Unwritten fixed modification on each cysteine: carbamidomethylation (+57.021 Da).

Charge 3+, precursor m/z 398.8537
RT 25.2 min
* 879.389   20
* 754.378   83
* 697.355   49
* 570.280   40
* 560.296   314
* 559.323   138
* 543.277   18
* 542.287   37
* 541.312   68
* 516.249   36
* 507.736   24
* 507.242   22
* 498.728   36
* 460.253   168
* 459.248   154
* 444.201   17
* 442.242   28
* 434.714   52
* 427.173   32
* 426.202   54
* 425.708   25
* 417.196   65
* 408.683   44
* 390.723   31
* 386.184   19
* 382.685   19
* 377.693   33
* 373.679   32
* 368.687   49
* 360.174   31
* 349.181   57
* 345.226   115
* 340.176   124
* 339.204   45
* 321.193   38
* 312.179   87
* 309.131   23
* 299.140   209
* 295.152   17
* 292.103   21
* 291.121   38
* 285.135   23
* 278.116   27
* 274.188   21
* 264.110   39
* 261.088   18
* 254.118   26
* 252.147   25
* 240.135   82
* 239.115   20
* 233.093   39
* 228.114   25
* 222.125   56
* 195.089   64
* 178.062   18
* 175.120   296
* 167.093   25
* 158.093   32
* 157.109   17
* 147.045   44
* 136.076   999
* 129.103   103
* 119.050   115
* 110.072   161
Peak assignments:
m/z 175.120: y1
m/z 312.179: y2
m/z 459.248: y3
m/z 560.296: y4
m/z 697.355: y5
m/z 349.181: y5++
m/z 754.378: y6
m/z 377.693: y6++
m/z 434.714: y7++
m/z 516.249: y8++
m/z 157.109: y1-H2O
m/z 158.093: y1-NH3
m/z 295.152: y2-NH3
m/z 542.287: y4-H2O
m/z 340.176: y5-H2O++
m/z 368.687: y6-H2O++
m/z 425.708: y7-H2O++
m/z 426.202: y7-NH3++
m/z 507.242: y8-H2O++
m/z 507.736: y8-NH3++
m/z 309.131: b5-H2O++
m/z 299.140: a2
m/z 167.093: int GH-CO
m/z 195.089: int GH
m/z 239.115: int HT
m/z 278.116: int YN
m/z 285.135: int FH
m/z 386.184: int HTF
m/z 110.072: imm H
m/z 136.076: imm Y
Hits:
1. YYNGHTFHR: almost certain
Formula: C55H71N17O14; Monoisotopic mass: 1193.5366 Da; Share of listed intensity explained: 65%; Neutral mass: 1193.539 Da

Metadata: In terms of species, the sample is from Homo sapiens. Ions fragmented via HCD.